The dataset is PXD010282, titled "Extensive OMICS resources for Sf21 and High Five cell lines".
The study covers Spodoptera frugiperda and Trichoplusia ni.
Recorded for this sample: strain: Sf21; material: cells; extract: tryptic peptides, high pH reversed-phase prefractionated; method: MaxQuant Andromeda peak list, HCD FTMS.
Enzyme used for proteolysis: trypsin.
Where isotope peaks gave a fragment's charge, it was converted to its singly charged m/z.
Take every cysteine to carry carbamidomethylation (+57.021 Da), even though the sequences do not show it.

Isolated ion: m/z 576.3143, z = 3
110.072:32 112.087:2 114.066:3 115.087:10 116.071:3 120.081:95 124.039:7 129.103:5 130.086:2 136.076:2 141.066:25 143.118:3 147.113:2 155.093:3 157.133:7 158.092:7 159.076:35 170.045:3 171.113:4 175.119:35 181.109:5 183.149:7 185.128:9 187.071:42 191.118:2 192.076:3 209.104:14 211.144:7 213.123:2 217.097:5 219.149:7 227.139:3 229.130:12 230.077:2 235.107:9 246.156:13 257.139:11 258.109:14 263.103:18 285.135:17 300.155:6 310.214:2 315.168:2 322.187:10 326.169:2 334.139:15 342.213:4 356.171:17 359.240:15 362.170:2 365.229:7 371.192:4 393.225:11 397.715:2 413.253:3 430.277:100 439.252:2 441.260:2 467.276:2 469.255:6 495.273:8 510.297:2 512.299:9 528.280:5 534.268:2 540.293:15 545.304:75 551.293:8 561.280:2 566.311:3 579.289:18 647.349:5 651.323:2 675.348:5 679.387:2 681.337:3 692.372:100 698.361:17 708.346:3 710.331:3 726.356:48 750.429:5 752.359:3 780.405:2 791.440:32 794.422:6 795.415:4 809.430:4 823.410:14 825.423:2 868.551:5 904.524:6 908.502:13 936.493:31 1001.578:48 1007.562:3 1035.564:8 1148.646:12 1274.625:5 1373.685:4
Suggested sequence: GEALAHFPLVFDALAR, 0.99
Calculated monoisotopic mass: 1725.9202 Da
Mass error: +0.5 ppm
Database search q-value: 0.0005
Measured neutral mass: 1725.921 Da
Residues whose order the peaks leave open: G1-E2, A5-H6
Fragment matches:
692.372 → y6
430.277 → y4
120.081 → imm. F
545.304 → y5
1001.578 → y9
726.356 → b7
187.071 → b2
175.119 → y1
159.076 → a2
110.072 → imm. H
791.440 → y7
936.493 → b9
579.289 → b6
263.103 → int. FD
356.171 → int. AHF
285.135 → int. HF
698.361 → a7
359.240 → y3
334.139 → int. FDA
209.104 → int. AH
258.109 → b3
823.410 → b8
246.156 → y2
908.502 → a9
1148.646 → y10
229.130 → y2-NH3
257.139 → int. HF-CO
393.225 → int. ALAH
322.187 → int. LAH
235.107 → int. FD-CO
185.128 → int. AL
551.293 → a6
495.273 → int. HFPL
1035.564 → b10
157.133 → int. AL-CO
158.092 → y1-NH3
211.144 → int. PL
183.149 → int. PL-CO
300.155 → int. DAL
469.255 → int. LAHF
904.524 → y8
675.348 → y6-NH3
181.109 → int. AH-CO
528.280 → y5-NH3
342.213 → y3-NH3
371.192 → b4
795.415 → a8
708.346 → b7-H2O
566.311 → y10-NH3²⁺
413.253 → y4-NH3
1007.562 → a10
310.214 → int. PLV
362.170 → int. VFD
112.087 → imm. R-NH3
561.280 → b6-H2O